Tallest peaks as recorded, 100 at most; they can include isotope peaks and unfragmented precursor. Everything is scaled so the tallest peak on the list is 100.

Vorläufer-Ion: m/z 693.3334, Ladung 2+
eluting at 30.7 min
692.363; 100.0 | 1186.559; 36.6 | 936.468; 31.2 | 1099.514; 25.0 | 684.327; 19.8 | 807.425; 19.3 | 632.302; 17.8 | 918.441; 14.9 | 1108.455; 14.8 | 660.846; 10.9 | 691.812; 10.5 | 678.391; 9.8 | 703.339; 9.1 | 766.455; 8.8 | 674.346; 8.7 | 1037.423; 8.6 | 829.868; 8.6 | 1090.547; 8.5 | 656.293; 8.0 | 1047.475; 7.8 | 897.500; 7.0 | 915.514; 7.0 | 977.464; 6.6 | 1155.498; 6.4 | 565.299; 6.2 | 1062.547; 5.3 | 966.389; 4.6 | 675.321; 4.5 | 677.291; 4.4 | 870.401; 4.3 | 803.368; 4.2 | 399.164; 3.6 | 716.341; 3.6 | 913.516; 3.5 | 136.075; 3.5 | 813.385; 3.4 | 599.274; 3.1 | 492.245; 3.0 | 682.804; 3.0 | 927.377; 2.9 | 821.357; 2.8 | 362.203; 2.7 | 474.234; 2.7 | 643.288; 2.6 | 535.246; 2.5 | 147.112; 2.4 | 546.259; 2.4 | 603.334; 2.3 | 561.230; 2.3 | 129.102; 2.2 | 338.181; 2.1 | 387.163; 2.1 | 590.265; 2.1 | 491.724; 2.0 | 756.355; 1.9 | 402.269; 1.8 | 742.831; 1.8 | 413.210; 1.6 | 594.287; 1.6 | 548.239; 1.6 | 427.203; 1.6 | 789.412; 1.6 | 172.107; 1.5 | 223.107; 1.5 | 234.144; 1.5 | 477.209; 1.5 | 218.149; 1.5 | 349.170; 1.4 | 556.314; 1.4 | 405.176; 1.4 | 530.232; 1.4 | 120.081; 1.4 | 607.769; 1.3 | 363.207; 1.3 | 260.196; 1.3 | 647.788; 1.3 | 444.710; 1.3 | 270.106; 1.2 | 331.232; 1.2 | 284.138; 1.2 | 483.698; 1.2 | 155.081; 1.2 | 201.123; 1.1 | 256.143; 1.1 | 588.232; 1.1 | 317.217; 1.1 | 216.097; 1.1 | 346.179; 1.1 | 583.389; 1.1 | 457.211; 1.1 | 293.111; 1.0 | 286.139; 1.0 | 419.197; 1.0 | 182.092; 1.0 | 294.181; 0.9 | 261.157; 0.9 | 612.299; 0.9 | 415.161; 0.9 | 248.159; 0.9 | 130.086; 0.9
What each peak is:
129.10  y1-H2O
130.09  y1-NH3
136.08  immonium Y
147.11  y1
172.11  a2
182.09  b2-H2O
260.20  y2
270.11  b3-NH3
293.11  internal YE
331.23  y3
402.27  y4
419.20  internal IM(+31.99)AA
561.23  b5-H2O
565.30  y5
684.33  precursor-H2O(2+)
789.41  y7-H2O
807.43  y7
821.36  b7
936.47  y8
966.39  b8-H2O
1037.42  b9-H2O
1108.46  b10-H2O
1186.56  y10
Sequences that fit:
1) QASYEEIM(+31.99)AALK (prob. 0.90)
Modified residues: dioxidation on M8 | Calculated monoisotopic mass: 1384.6544 Da | Bonds covered: 8 of 11 | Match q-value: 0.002 | Stretches of unproven order: Q1-A2, S3-Y4, E6-I7

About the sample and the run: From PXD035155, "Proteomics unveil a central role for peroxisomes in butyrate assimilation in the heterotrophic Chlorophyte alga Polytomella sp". Sample from Polytomella sp. SAG 198.80. The sample: strain: SAG 198.80; material: cells; medium: HBP medium with butyrate (1 gC/L); time: exponential growth phase. Digestion of the proteins employed trypsin. Which instrument? Q Exactive HF.